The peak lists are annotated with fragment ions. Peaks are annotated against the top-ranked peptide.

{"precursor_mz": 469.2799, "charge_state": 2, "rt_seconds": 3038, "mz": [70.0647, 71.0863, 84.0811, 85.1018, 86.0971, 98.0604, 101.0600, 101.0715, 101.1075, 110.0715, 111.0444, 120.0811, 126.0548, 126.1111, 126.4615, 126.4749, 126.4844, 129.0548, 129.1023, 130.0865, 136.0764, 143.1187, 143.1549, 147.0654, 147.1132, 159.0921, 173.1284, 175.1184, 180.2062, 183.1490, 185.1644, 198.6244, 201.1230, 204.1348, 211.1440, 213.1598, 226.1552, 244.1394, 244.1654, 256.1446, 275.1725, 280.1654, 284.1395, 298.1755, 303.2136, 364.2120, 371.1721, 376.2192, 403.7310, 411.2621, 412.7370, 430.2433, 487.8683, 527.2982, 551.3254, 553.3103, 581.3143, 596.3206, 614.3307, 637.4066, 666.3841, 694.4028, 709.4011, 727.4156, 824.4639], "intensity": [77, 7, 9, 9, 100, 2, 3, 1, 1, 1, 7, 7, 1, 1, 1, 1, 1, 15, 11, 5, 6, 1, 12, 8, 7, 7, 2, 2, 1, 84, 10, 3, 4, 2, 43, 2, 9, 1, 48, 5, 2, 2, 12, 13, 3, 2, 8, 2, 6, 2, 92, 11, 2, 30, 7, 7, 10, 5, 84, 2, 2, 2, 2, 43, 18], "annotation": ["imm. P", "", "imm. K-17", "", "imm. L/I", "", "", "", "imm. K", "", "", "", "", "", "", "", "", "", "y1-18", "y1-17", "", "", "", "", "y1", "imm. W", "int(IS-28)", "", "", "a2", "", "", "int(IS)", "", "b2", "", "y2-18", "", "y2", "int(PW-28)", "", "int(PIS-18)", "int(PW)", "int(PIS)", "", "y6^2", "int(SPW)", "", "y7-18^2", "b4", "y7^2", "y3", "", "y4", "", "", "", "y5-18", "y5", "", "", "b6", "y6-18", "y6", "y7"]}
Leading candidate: LPISPWPK
Certainty: 80%
Other contenders: IPLSPWPK (15%)
The sequence fits with Ile and with Leu.
Measured neutral mass: 936.545 Da

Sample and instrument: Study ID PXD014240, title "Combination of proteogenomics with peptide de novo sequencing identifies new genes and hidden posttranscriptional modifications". Taxonomy: Sordaria macrospora. Recorded for this sample: strain: R19027 (wild type); genotype: wild type; genome: PRJNA391581; material: mycelium; time: 7 days; medium: BMM liquid medium; method: trypsin digestion, pH 8. Digestion enzyme: trypsin.